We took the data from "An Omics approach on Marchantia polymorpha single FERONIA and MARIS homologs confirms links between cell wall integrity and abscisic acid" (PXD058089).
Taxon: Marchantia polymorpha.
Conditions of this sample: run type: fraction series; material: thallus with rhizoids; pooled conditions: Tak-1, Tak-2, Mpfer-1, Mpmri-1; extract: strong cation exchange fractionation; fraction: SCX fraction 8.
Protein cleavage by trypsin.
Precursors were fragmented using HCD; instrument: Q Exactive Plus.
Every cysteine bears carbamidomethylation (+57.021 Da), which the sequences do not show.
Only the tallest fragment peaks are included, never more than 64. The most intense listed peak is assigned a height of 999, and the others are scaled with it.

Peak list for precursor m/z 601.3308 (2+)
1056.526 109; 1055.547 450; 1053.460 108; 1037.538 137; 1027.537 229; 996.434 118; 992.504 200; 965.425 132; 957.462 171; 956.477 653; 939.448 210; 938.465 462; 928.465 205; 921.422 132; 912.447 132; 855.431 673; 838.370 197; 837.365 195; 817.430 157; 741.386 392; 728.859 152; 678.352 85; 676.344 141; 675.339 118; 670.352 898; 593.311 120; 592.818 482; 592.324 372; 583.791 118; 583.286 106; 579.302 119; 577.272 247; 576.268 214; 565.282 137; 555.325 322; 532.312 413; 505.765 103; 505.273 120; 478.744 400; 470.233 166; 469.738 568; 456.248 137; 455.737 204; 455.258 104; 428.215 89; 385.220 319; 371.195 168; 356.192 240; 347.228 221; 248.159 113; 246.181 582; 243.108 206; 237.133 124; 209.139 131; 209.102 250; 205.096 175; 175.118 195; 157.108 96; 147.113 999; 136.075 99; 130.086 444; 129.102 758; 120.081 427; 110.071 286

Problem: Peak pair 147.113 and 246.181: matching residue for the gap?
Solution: The distance between the peaks is 99.068, which fits the residue mass of valine (V), 99.068.

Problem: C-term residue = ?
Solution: K, that is, lysine.

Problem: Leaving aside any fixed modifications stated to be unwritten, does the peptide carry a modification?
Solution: None.

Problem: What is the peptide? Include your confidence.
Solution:
  RIDAVDANTVK (very high, 99%)

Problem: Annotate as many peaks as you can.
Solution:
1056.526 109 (n/a); 1055.547 450 (b10+); 1053.460 108 (n/a); 1037.538 137 (b10-H2O+); 1027.537 229 (y10-H2O+); 996.434 118 (n/a); 992.504 200 (n/a); 965.425 132 (n/a); 957.462 171 (n/a); 956.477 653 (b9+); 939.448 210 (b9-NH3+); 938.465 462 (b9-H2O+); 928.465 205 (n/a); 921.422 132 (n/a); 912.447 132 (n/a); 855.431 673 (b8+); 838.370 197 (n/a); 837.365 195 (n/a); 817.430 157 (y8+); 741.386 392 (b7+); 728.859 152 (n/a); 678.352 85 (n/a); 676.344 141 (n/a); 675.339 118 (n/a); 670.352 898 (b6+); 593.311 120 (n/a); 592.818 482 (parent-NH3++); 592.324 372 (parent-H2O++); 583.791 118 (n/a); 583.286 106 (n/a); 579.302 119 (n/a); 577.272 247 (n/a); 576.268 214 (n/a); 565.282 137 (n/a); 555.325 322 (b5+); 532.312 413 (y5+); 505.765 103 (n/a); 505.273 120 (n/a); 478.744 400 (b9++); 470.233 166 (b9-NH3++); 469.738 568 (b9-H2O++); 456.248 137 (n/a); 455.737 204 (n/a); 455.258 104 (n/a); 428.215 89 (b8++); 385.220 319 (b3+); 371.195 168 (b7++); 356.192 240 (n/a); 347.228 221 (y3+); 248.159 113 (n/a); 246.181 582 (y2+); 243.108 206 (n/a); 237.133 124 (n/a); 209.139 131 (n/a); 209.102 250 (n/a); 205.096 175 (n/a); 175.118 195 (n/a); 157.108 96 (n/a); 147.113 999 (y1+); 136.075 99 (n/a); 130.086 444 (y1-NH3+); 129.102 758 (y1-H2O+); 120.081 427 (n/a); 110.071 286 (n/a)

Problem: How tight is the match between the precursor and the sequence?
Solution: The calculated m/z equals 601.3304; accordingly, the error equals +0.7 ppm.

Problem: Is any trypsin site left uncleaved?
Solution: Count: 1. Location: after R1.

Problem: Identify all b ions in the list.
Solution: b3, b5, b6, b7, b8, b9 and b10.

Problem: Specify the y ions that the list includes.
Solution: y1, y2, y3, y5 and y8.